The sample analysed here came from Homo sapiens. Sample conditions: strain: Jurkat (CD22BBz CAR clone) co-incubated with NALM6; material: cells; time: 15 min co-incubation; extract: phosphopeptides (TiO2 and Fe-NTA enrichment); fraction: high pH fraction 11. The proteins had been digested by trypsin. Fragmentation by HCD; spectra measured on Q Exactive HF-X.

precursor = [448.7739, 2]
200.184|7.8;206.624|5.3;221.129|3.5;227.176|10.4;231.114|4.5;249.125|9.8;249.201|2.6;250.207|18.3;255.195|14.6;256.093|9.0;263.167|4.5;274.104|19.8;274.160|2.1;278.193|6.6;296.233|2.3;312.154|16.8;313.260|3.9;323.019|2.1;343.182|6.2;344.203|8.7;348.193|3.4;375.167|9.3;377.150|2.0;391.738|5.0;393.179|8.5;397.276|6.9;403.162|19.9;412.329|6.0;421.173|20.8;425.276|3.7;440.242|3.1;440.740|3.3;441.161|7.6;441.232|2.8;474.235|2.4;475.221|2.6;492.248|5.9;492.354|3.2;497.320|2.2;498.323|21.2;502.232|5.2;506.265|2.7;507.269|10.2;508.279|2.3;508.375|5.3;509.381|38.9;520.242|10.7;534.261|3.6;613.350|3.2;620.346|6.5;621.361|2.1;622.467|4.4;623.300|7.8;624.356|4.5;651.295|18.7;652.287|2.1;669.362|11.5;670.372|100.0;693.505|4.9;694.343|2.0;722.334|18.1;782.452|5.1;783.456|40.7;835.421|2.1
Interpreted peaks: y2 +VK[+4.0251] (250.207), y3 +F (397.276), y4 +T (498.323), y5 +D (613.350), y6 +G (670.372), y7 +I (783.456), b2 +II (227.176), int GDT-H2O (256.093), int GDT (274.104), int TFV (348.193), int GDTF (421.173)
Sequence: IIGDTFVK[+4.0251] 99%
Mods: a SILAC label on K8; Formula: C42H65[2H]4N9O12; Monoisotopic mass: 895.5317 Da; Precursor error: +1.8 ppm; Cleavages seen: 6 of 7; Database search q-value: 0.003; From protein: GMP synthase [glutamine-hydrolyzing] (GMPS, P49915); Protein positions: 339-346; Species: Homo sapiens; Measured neutral mass: 895.533 Da; Order not shown by the fragments: V7-K8